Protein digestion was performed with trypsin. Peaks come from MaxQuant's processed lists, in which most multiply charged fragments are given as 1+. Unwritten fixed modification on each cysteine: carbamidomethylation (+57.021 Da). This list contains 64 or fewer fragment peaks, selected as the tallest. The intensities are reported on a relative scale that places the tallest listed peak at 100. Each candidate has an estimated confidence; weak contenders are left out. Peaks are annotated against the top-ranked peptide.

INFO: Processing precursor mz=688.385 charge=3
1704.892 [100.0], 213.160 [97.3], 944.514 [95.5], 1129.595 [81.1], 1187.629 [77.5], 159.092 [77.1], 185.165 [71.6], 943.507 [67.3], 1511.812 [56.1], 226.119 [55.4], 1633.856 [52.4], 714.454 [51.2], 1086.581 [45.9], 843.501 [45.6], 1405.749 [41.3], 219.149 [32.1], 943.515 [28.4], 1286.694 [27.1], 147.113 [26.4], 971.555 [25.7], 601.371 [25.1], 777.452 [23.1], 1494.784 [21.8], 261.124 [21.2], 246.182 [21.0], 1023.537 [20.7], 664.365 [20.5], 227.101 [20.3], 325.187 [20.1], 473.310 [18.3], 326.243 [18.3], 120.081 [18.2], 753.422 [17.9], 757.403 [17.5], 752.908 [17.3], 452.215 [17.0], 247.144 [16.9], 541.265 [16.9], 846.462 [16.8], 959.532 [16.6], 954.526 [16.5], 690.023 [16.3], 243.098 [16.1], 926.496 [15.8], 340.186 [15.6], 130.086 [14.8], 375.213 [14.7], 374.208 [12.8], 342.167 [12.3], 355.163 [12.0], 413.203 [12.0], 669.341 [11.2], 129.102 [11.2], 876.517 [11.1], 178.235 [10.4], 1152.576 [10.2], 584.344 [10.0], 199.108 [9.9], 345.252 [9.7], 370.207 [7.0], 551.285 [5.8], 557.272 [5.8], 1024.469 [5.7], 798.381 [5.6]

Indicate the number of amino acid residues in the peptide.
18 amino acid residues.

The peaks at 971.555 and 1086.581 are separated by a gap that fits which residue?
The gap amounts to 115.026; the matching residue is aspartate (D) at residue mass 115.027.

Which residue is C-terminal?
K, that is, lysine.

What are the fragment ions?
- 129.102: y1-H2O
- 130.086: y1-NH3
- 147.113: y1
- 185.165: a2
- 213.160: b2
- 246.182: y2
- 325.187: internal PQV
- 326.243: b3
- 340.186: internal LPE
- 345.252: y3
- 355.163: internal EPQ
- 370.207: internal LQQ
- 452.215: internal PEPQ
- 473.310: y4
- 541.265: internal PQVTD
- 551.285: internal PEPQV
- 584.344: y5-NH3
- 601.371: y5
- 714.454: y6
- 777.452: b7
- 843.501: y7
- 876.517: b8
- 954.526: y8-NH3
- 971.555: y8
- 1086.581: y9
- 1187.629: y10
- 1286.694: y11
- 1494.784: y13-NH3
- 1511.812: y13

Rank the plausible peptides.
1. LVLPEPQVTDQELQQVVK (firm)

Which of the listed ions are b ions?
b2, b3, b7 and b8.

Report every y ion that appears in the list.
y1, y2, y3, y4, y5, y6, y7, y8, y9, y10, y11 and y13.